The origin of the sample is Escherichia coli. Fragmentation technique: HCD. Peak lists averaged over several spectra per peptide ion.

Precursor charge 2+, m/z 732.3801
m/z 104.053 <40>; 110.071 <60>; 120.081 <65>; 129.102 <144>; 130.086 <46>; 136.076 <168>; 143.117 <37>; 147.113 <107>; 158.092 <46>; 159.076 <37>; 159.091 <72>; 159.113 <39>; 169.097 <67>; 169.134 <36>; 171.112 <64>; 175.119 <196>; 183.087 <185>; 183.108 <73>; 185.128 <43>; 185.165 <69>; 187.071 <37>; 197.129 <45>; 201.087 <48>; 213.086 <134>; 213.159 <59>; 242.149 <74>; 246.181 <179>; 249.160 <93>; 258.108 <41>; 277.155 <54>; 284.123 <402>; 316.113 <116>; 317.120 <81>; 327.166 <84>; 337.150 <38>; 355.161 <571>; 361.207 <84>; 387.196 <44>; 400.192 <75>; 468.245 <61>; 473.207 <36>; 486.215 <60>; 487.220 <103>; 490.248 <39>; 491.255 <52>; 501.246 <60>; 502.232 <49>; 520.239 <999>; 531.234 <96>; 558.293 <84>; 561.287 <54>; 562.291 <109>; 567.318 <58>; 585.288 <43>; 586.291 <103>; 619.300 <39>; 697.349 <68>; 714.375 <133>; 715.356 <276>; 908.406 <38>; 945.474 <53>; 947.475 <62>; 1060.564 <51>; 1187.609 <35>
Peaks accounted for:
y1 +K	147.11
y8	945.47
y10 +EL	1187.61
b2 +YL	277.16
y1-H2O	129.10
y1-NH3	130.09
y10-H2O²⁺	585.29
a2	249.16
H immonium	110.07
F immonium	120.08
Y immonium	136.08
Peptide: YLELFEHVQSAK
How sure: probable, 90%
Runners-up: nothing close
Modified residues: none | Formula: C68H102N16O20 | Monoisotopic mass: 1462.7456 Da | Species: Escherichia coli | Stretches of unproven order: Y1-L2, E3-L4, F5-A11